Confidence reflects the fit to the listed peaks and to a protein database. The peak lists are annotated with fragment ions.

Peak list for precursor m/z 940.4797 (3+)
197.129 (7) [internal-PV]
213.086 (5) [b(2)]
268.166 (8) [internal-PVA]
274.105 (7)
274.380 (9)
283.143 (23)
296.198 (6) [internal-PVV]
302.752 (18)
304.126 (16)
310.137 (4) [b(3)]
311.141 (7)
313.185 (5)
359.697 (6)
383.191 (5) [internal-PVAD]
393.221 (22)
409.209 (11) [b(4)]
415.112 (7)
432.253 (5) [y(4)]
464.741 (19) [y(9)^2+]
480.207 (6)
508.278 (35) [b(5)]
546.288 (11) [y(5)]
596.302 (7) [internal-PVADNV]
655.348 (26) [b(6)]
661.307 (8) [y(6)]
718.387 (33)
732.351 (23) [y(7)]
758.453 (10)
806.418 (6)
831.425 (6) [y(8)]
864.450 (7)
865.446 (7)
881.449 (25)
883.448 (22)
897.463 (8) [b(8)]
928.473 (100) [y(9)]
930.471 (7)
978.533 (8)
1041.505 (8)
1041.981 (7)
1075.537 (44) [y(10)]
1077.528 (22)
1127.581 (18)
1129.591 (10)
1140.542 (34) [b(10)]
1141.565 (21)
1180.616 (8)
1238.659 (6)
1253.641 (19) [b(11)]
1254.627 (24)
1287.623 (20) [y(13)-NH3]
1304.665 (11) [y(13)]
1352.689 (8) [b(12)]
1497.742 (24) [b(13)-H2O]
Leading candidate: PDPVVFLENELVYGTAFPVADNVADK
Chance of being right: 0.99
Modifications: none
Elemental formula: C130H195N29O41
Precursor error: +3.8 ppm
Intensity explained: 55%
Bond coverage: 17 of 25
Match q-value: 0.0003
Source protein: Pyruvate dehydrogenase E1 component subunit beta, mitochondrial (Pdhb, Q7K5K3)
Cleavage: one end was not made by the enzyme

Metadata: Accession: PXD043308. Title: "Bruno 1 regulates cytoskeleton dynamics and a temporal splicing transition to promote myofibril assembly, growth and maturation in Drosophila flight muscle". The sample was prepared from Drosophila melanogaster. Recorded for this sample: material: flight muscle. Enzyme: trypsin. The measurements used Q Exactive HF as the mass spectrometer and HCD for fragmentation.